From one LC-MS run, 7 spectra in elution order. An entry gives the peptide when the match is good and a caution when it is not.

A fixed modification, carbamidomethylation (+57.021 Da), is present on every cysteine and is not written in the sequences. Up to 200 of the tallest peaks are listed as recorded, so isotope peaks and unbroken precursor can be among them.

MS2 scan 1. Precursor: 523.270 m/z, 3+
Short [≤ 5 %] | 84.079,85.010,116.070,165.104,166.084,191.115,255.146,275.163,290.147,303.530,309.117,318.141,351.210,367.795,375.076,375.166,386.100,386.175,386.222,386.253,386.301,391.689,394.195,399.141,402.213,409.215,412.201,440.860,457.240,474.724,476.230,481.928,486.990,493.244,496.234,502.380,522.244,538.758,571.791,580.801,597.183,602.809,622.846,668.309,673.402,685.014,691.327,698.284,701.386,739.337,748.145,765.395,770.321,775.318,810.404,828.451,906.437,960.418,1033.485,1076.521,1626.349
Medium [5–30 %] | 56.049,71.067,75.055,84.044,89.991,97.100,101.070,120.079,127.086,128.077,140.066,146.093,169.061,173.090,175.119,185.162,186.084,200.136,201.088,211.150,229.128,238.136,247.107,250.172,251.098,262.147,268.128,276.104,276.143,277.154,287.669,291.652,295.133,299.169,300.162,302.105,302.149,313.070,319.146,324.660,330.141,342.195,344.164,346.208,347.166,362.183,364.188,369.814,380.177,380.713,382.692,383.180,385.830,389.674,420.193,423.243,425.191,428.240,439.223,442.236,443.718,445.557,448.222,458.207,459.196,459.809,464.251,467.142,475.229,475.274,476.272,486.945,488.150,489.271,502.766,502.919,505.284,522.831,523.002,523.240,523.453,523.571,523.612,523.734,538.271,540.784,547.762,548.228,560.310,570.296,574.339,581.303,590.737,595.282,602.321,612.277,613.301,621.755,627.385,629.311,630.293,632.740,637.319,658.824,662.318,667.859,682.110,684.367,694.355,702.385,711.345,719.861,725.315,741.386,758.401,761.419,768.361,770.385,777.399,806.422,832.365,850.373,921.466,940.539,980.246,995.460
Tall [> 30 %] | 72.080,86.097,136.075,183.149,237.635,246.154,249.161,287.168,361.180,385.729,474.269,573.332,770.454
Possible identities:
1) EAFQK(+43.01)YGQVIDAR: 0.90
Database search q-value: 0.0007
Order taken from the database: F3-K5
Fragment annotation:
175.119 → y_1
246.154 → y_2
361.180 → y_3
474.269 → y_4
237.635 → y_4^2
573.332 → y_5
287.168 → y_5^2
701.386 → y_6
758.401 → y_7
921.466 → y_8
684.367 → y_11^2
719.861 → y_12^2
201.088 → b_2
995.460 → b_8
547.762 → b_9^2
229.128 → y_2-17
457.240 → y_4-17
342.195 → y_6-18^2
741.386 → y_7-17
538.271 → y_9-17^2
602.321 → y_10-17^2
711.345 → y_12-17^2
330.141 → b_3-18
458.207 → b_4-18
459.196 → b_4-17
629.311 → b_5-18
630.293 → b_5-17
850.373 → b_7-17
425.191 → b_7-18^2
1076.521 → b_9-18
538.758 → b_9-18^2
173.090 → a_2
186.084 → internal GQ
347.166 → internal AFQ
72.080 → imm. V
84.044 → imm. E-18
86.097 → imm. L/I
101.070 → imm. Q
120.079 → imm. F
136.075 → imm. Y
238.136 → y_4^2+i
287.669 → y_5^2+i
362.183 → y_3+i
475.274 → y_4+i
574.339 → y_5+i

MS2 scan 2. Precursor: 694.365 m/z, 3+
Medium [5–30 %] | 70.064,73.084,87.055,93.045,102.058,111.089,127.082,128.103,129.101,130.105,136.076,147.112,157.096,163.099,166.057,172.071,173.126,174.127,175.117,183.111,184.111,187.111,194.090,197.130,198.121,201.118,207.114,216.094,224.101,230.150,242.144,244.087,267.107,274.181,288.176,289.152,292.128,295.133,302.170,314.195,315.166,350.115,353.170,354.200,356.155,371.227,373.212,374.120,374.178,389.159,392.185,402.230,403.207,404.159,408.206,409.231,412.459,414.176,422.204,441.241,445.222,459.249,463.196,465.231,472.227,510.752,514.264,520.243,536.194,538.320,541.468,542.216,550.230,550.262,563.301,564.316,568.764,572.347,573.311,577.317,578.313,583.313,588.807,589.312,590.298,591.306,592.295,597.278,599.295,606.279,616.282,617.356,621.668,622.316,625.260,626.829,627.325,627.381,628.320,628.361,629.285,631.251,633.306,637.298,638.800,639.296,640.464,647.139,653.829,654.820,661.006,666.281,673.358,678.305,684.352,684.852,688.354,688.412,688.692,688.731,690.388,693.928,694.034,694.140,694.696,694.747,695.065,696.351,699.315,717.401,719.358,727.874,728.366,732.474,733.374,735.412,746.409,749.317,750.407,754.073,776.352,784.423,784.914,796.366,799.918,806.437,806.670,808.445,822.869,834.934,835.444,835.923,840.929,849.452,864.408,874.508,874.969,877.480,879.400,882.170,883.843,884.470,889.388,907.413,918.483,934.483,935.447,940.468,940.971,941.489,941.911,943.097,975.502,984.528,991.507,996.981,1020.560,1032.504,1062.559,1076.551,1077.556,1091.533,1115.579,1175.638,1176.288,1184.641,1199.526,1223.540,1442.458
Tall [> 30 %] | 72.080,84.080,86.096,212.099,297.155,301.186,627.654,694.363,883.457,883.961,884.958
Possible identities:
1) VTNPTLSPSHLQDLPGFTR selected as M+1: 0.40
2) VTN(+0.98)PTLSPSHLQDLPGFTR: 0.20
The extra dalton could be deamidation or an isotope peak.
Fragment annotation, assuming the first:
175.117 → y_1
577.317 → y_5
289.152 → y_5^2
690.388 → y_6
403.207 → y_7^2
684.352 → y_12^2
727.874 → y_13^2
784.423 → y_14^2
834.934 → y_15^2
883.457 → y_16^2
589.312 → y_16^3
940.468 → y_17^2
661.006 → y_18^3
201.118 → b_2
315.166 → b_3
673.358 → y_6-17
583.313 → y_10-18^2
626.829 → y_11-18^2
627.325 → y_11-17^2
719.358 → y_13-17^2
183.111 → b_2-18
297.155 → b_3-18
696.351 → b_7-17
173.126 → a_2
688.354 → p-17^3
694.034 → p^3
302.170 → internal TLS
70.064 → imm. P
72.080 → imm. V
86.096 → imm. L/I
87.055 → imm. N
73.084 → imm. V+i
684.852 → y_12^2+i
688.692 → p-17^3+i
694.363 → p^3+i
694.696 → p^3+2i
883.961 → y_16^2+i
884.470 → y_16^2+2i
940.971 → y_17^2+i

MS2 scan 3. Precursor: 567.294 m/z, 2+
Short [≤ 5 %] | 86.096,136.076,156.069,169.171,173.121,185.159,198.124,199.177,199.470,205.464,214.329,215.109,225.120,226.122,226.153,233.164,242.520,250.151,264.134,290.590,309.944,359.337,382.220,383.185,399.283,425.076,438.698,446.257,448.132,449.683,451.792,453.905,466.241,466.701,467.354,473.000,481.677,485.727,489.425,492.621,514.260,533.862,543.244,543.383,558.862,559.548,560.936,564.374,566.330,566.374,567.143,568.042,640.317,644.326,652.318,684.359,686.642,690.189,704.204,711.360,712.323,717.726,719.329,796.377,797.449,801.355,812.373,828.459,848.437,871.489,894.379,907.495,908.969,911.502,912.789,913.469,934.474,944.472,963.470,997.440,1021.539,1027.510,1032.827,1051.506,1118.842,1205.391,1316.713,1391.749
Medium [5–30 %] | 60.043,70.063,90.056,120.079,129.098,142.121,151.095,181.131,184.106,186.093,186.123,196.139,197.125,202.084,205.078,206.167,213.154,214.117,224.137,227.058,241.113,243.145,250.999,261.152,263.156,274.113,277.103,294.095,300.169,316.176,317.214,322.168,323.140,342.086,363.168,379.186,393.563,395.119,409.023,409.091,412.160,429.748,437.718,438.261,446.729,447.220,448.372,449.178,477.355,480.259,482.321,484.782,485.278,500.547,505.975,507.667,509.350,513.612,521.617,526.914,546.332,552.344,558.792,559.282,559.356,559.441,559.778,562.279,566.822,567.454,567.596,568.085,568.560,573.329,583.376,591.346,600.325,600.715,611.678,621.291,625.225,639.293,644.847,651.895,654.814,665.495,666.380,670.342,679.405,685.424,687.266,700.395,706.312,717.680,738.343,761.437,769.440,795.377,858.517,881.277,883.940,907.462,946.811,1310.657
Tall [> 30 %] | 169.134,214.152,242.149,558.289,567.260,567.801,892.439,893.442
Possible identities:
1) QLPGVLALDDA with a sodium ion in place of a proton (+21.982 Da) (unlocalised): 0.90
Fragment annotation:
90.056 → y_1
205.078 → y_2
342.086 → y_3
639.293 → y_6
795.377 → y_8
892.439 → y_9
242.149 → b_2
679.405 → b_7
621.291 → y_6-18
224.137 → b_2-18
225.120 → b_2-17
322.168 → b_3-17
591.346 → b_6-17
911.502 → b_9-18
1027.510 → b_10-17
214.152 → a_2
558.289 → p-18^2
70.063 → imm. P
86.096 → imm. L/I
558.792 → p-18^2+i
796.377 → y_8+i
893.442 → y_9+i

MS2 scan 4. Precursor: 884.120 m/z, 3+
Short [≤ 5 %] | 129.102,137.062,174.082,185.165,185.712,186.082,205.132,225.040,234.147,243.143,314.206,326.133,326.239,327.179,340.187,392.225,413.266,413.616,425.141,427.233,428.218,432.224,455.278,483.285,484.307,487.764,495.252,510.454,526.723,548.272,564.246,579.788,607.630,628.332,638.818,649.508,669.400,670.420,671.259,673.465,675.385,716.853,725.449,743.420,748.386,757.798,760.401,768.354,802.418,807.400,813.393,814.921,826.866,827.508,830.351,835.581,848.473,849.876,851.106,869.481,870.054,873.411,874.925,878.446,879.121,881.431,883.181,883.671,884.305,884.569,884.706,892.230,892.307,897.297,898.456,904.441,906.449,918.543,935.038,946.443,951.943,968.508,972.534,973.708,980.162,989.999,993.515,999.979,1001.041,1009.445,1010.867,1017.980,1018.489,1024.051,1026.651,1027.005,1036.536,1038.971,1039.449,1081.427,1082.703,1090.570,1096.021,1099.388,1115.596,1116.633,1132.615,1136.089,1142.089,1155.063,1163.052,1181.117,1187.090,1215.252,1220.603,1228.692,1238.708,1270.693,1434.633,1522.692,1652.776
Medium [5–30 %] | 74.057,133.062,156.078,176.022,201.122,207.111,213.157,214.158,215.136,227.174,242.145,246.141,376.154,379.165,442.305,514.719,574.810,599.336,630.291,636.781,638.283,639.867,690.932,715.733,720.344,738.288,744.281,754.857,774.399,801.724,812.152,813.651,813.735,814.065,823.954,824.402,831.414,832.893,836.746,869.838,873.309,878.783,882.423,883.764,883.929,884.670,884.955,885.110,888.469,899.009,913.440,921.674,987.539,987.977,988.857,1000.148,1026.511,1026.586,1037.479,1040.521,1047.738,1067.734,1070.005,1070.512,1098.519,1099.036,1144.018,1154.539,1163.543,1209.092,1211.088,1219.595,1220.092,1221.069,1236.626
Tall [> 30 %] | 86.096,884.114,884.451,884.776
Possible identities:
1) VILEGSPESPLDFIQVQIANVESK, carrying a calcium ion in place of two protons (+37.947 Da) at an undetermined site: 0.40
Fragment annotation:
234.147 → y_2
760.401 → y_7
888.469 → y_8
987.539 → y_9
1115.596 → y_10
1228.692 → y_11
913.440 → y_16^2
1026.511 → y_18^2
1070.005 → y_19^2
1098.519 → y_20^2
1163.052 → y_21^2
1219.595 → y_22^2
813.393 → y_22^3
213.157 → b_2
326.239 → b_3
455.278 → b_4
599.336 → b_6
129.102 → y_1-18
904.441 → y_16-18^2
1017.980 → y_18-17^2
1154.539 → y_21-17^2
1211.088 → y_22-17^2
185.165 → a_2
878.446 → p-17^3
86.096 → imm. L/I
214.158 → b_2+i
1018.489 → y_18-17^2+i
1027.005 → y_18^2+i
1070.512 → y_19^2+i
1163.543 → y_21^2+i
1220.092 → y_22^2+i
1220.603 → y_22^2+2i

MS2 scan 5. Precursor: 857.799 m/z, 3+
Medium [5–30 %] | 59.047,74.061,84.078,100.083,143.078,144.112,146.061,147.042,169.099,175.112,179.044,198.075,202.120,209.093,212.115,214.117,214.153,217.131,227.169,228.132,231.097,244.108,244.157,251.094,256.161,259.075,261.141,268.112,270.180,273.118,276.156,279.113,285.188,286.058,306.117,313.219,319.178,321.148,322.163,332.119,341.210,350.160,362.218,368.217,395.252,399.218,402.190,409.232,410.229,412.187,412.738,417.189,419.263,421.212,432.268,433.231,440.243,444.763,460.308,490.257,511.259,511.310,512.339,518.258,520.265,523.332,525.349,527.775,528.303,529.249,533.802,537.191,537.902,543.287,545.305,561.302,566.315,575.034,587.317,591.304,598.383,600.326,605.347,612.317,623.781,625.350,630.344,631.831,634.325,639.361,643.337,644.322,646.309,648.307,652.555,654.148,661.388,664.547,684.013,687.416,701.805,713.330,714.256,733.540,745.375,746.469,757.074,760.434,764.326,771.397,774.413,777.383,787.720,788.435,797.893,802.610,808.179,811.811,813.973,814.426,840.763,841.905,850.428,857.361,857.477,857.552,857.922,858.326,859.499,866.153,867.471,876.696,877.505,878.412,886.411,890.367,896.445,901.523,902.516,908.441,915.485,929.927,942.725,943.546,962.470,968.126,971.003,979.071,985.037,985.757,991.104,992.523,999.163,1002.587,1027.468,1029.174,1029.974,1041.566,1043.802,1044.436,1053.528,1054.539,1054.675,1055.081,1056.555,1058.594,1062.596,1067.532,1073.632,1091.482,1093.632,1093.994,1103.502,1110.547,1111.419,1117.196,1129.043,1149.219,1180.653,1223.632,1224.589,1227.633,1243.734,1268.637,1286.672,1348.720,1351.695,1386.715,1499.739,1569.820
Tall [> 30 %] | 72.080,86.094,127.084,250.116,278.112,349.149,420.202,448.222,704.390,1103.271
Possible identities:
1) NYAVIAGVITAFGALGWYLK(+43.01)GSEK: 0.55
2) NYAVIAGVITAFGALGWYLKGSEK(+43.01): 0.35
The peaks do not settle the modification site.
Fragment annotation, assuming the first:
74.061 → y_1^2
276.156 → y_2
420.202 → y_4
591.304 → y_5
704.390 → y_6
867.471 → y_7
1053.528 → y_8
1110.547 → y_9
1223.632 → y_10
612.317 → y_10^2
1351.695 → y_12
1569.820 → y_14
278.112 → b_2
349.149 → b_3
448.222 → b_4
561.302 → b_5
788.435 → b_8
901.523 → b_9
1348.720 → b_14
402.190 → y_4-18
850.428 → y_7-17
518.258 → y_8-18^2
332.119 → b_3-17
543.287 → b_5-18
771.397 → b_8-17
1056.555 → b_11-17
250.116 → a_2
321.148 → a_3
760.434 → a_8
228.132 → internal AGV
270.180 → internal GVI
72.080 → imm. V
86.094 → imm. L/I
279.113 → b_2+i
1054.539 → y_8+i

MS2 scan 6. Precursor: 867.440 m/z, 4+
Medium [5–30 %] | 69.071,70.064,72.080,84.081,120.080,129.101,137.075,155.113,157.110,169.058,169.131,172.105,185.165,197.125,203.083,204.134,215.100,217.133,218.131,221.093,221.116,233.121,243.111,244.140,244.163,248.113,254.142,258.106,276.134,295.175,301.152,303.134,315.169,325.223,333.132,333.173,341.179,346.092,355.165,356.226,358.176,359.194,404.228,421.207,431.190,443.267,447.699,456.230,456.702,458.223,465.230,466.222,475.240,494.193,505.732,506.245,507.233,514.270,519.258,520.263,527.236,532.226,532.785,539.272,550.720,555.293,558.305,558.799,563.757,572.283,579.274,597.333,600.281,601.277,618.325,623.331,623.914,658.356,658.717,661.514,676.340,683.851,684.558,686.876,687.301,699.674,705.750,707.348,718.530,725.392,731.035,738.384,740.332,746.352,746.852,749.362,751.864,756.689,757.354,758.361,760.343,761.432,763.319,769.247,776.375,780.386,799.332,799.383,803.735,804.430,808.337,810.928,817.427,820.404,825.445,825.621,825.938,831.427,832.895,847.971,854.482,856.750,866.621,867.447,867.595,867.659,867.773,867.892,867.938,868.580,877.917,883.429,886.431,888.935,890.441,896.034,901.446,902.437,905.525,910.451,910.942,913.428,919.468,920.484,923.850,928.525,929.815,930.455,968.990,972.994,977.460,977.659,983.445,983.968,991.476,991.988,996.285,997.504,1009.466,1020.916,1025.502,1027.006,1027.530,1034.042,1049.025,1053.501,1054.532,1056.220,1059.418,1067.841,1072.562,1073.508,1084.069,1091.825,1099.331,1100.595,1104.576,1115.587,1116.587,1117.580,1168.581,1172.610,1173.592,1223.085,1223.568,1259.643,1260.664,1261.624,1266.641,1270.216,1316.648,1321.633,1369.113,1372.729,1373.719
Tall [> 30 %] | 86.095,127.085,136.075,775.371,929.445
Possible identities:
1) HYADLSAK(+43.01)PFFNGLVDYIISGPVVAMVWEGK: 0.90
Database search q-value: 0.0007
Order taken from the database: H1-Y2, A3-L5, P9-F10, F11-G13, L14-Y17, P22-V23, G30-K31
Fragment annotation:
204.134 → y_2
333.173 → y_3
519.258 → y_4
618.325 → y_5
749.362 → y_6
820.404 → y_7
919.468 → y_8
1115.587 → y_10
558.305 → y_10^2
1172.610 → y_11
1259.643 → y_12
1372.729 → y_13
686.876 → y_13^2
1056.220 → y_29^3
600.281 → b_5
687.301 → b_6
758.361 → b_7
929.445 → b_8
465.230 → b_8^2
1173.592 → b_10
746.352 → b_13^2
991.476 → b_17^2
1104.576 → b_19^2
129.101 → y_1-18
315.169 → y_3-18
301.152 → y_5-17^2
901.446 → y_8-18
902.437 → y_8-17
1260.664 → y_23-18^2
740.332 → b_7-18
456.230 → b_8-18^2
1009.466 → b_9-17
572.283 → a_5
867.447 → p^4
341.179 → internal SGPV
70.064 → imm. P
72.080 → imm. V
84.081 → imm. K-17
86.095 → imm. L/I
120.080 → imm. F
136.075 → imm. Y
520.263 → y_4+i
746.852 → b_13^2+i
930.455 → b_8+i
1116.587 → y_10+i

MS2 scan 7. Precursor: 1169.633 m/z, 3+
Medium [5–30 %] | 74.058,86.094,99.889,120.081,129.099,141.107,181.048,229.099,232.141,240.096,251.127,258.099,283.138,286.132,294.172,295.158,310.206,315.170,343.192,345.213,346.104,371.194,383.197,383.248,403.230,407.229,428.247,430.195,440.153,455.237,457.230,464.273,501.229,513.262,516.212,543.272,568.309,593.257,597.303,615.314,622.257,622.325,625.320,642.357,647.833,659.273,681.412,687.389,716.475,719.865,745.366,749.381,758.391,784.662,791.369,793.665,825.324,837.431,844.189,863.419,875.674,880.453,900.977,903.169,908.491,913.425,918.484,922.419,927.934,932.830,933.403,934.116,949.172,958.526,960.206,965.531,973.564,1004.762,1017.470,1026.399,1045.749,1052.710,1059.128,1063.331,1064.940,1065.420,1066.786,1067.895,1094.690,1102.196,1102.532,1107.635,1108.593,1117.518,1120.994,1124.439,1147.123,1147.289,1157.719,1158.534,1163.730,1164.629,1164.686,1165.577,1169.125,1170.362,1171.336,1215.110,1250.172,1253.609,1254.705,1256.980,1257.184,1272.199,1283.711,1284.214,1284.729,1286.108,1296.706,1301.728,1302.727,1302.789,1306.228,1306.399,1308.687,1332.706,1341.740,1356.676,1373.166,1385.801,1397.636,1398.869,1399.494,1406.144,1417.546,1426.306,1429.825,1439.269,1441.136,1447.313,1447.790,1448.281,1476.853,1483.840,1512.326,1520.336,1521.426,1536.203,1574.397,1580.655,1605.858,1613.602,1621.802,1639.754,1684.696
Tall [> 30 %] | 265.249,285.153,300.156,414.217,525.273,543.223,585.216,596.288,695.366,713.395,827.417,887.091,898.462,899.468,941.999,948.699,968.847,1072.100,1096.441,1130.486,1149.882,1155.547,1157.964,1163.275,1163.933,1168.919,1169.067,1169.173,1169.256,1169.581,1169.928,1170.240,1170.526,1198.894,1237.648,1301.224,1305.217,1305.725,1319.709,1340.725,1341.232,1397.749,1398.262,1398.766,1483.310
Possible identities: not identified

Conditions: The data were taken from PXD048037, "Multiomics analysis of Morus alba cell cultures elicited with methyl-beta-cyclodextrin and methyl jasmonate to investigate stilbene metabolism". The sample was obtained from Morus alba. Sample conditions: material: suspension culture cells; extract: total protein, phenol extraction, tryptic digest. enzyme=trypsin. Which instrument and fragmentation? 6550 iFunnel Q-TOF LC/MS and CID.